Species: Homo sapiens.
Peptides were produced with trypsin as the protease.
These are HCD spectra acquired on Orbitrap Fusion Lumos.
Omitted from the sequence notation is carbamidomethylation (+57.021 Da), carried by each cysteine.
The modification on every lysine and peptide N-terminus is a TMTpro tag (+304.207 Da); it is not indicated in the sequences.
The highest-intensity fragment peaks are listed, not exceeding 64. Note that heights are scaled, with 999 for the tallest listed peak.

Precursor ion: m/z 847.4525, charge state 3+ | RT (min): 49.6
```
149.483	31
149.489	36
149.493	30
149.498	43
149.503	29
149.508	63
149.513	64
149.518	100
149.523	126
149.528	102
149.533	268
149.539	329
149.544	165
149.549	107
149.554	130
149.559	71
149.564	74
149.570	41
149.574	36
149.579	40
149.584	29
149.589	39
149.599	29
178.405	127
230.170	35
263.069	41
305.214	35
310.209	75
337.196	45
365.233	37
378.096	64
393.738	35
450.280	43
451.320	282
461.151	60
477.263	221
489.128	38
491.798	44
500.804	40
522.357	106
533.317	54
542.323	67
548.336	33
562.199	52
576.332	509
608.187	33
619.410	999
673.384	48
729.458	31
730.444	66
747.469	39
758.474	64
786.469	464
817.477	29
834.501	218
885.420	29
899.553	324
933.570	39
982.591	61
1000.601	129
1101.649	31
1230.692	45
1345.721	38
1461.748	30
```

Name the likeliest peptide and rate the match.
GDVPILTTEDDM(+15.99)VSQPAK
Reliability: 99%

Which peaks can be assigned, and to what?
619.410 y3 | 576.332 b3 | 786.469 b5 | 899.553 b6 | 451.320 y1 | 477.263 b2 | 834.501 y5 | 1000.601 b7 | 522.357 y2 | 310.209 y3²⁺ | 730.444 y4-NH3 | 378.096 internal-DDM(+15.99) | 758.474 a5 | 982.591 b7-H2O | 461.151 internal-TEDD | 673.384 b4 | 1230.692 b9 | 263.069 internal-DM(+15.99) | 747.469 y4 | 933.570 y6 | 1345.721 b10 | 305.214 cleaved tag | 548.336 a3 | 1101.649 b8 | 729.458 y4-H2O | 817.477 y5-NH3

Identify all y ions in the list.
y1, y2, y3, y4, y5 and y6.

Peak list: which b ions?
b2, b3, b4, b5, b6, b7, b8, b9 and b10.